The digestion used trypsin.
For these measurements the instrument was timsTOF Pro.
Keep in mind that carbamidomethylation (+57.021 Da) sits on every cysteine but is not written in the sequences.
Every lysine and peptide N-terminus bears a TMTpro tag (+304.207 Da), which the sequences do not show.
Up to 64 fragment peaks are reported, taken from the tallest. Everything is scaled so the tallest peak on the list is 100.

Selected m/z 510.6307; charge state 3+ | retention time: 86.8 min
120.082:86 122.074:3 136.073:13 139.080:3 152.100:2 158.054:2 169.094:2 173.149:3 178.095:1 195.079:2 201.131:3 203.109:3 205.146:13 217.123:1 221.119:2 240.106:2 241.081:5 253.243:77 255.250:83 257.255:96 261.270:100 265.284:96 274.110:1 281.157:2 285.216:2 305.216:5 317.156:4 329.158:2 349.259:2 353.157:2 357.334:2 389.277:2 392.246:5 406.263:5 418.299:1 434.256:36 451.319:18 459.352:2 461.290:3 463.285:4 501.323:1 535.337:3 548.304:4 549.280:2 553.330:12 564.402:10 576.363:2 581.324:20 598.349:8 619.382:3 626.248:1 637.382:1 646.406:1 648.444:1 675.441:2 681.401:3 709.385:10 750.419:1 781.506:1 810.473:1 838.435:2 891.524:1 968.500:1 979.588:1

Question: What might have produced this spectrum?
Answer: EFQEQLK [0.98]

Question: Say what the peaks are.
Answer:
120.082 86 Imm-F
122.074 3 unknown
136.073 13 unknown
139.080 3 unknown
152.100 2 unknown
158.054 2 unknown
169.094 2 unknown
173.149 3 unknown
178.095 1 unknown
195.079 2 unknown
201.131 3 unknown
203.109 3 unknown
205.146 13 unknown
217.123 1 unknown
221.119 2 unknown
240.106 2 unknown
241.081 5 unknown
253.243 77 unknown
255.250 83 unknown
257.255 96 unknown
261.270 100 unknown
265.284 96 unknown
274.110 1 unknown
281.157 2 unknown
285.216 2 unknown
305.216 5 tag ion
317.156 4 unknown
329.158 2 unknown
349.259 2 unknown
353.157 2 unknown
357.334 2 unknown
389.277 2 unknown
392.246 5 unknown
406.263 5 a1
418.299 1 unknown
434.256 36 b1
451.319 18 y1
459.352 2 unknown
461.290 3 unknown
463.285 4 unknown
501.323 1 unknown
535.337 3 unknown
548.304 4 unknown
549.280 2 unknown
553.330 12 a2
564.402 10 y2
576.363 2 unknown
581.324 20 b2
598.349 8 unknown
619.382 3 unknown
626.248 1 unknown
637.382 1 unknown
646.406 1 unknown
648.444 1 unknown
675.441 2 y3-NH3
681.401 3 unknown
709.385 10 b3
750.419 1 unknown
781.506 1 unknown
810.473 1 unknown
838.435 2 unknown
891.524 1 unknown
968.500 1 unknown
979.588 1 unknown

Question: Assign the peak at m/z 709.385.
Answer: At m/z 709.385 the ion is b3, which denotes the first 3 residues (EFQ), charge 1+.

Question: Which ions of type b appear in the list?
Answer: b1, b2 and b3.

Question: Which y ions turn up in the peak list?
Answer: y1 and y2.

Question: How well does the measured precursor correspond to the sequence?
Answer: -2.9 ppm, based on a calculated m/z of 510.6322.